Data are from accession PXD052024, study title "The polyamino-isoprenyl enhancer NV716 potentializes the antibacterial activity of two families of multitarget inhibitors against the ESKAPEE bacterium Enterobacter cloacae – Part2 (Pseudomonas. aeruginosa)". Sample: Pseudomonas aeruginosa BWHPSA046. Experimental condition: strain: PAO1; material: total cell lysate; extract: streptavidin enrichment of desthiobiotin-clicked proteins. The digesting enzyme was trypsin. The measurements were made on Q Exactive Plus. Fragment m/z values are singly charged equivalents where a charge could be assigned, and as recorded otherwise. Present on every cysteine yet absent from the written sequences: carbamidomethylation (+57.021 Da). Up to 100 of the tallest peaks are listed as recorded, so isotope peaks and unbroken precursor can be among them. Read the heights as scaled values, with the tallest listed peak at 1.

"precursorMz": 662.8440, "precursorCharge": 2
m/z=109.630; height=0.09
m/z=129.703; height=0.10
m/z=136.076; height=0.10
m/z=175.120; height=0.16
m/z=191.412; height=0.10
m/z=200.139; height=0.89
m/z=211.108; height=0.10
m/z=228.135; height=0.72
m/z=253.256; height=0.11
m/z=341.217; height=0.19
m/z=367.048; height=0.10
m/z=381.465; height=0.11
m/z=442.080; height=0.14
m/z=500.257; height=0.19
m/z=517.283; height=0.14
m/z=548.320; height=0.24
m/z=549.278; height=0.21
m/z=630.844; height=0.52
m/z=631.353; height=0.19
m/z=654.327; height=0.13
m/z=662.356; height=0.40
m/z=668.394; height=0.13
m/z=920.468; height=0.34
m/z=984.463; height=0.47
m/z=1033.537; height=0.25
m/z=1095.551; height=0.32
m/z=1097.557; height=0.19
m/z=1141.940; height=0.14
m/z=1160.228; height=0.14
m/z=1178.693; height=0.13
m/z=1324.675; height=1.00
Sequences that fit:
* NLLSLM[Oxidation]HHSTR - 0.90
Modifications: oxidation on M6; Molecular formula: C55H93N19O17S; Precursor error: +1.3 ppm; Matched intensity: 66%; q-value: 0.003
Matched peaks: 1324.675 = parent | 200.139 = a2 | 228.135 = b2 | 630.844 = parent-CH4SO^2 | 984.463 = y8 | 920.468 = y8-CH4SO | 549.278 = y9^2 | 500.257 = y4 | 341.217 = b3 | 1097.557 = y9 | 175.120 = y1 | 517.283 = y9-CH4SO^2 | 654.327 = parent-NH3^2 | 211.108 = b2-NH3